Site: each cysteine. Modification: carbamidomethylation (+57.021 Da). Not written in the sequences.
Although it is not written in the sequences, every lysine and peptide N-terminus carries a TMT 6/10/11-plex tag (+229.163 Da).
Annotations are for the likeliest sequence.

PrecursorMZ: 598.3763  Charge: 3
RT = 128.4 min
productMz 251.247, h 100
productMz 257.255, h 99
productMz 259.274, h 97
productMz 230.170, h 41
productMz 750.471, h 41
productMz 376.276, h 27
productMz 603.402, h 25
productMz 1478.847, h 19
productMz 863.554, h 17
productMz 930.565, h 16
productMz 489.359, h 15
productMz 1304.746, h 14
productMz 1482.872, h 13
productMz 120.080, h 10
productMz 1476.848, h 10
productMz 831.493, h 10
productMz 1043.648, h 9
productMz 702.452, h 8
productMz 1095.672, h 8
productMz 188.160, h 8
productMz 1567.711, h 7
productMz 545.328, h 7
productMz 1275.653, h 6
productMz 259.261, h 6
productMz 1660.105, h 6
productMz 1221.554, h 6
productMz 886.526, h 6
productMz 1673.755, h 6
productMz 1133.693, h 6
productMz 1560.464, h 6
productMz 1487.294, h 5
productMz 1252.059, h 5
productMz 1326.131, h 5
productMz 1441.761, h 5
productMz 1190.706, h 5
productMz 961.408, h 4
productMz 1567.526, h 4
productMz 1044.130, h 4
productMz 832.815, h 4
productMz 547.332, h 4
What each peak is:
376.276: y1
489.359: y2
603.402: y3
750.471: y4
863.554: y5
702.452: b2
831.493: b3
930.565: b4
1043.648: b5
1190.706: b6
1304.746: b7
120.080: immonium F
230.170: intact tag
Sequence: KDEVLFNIK
Estimated confidence: 99%
Could also be: none found
Formula: C75[13C]12H144N15[15N]3O21
Calculated mass: 1792.1067 Da
Precursor error: +0.2 ppm
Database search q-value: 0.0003
From protein: Uncharacterized protein (MGAL_10B011262, A0A8B6BQZ3)
Residues: 84-92
Neutral mass: 1792.107 Da

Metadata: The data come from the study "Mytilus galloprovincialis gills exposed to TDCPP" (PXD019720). The sample was taken from Mytilus galloprovincialis. Conditions of this sample: run type: fraction series; material: gills; mixed conditions: control, solvent control (acetone) and TDCPP 10 µg/L at 7 and 28 days; extract: high pH reversed-phase peptide fraction; fraction: fraction 6. Digest: trypsin. Mass spectrometer: LTQ Orbitrap Elite.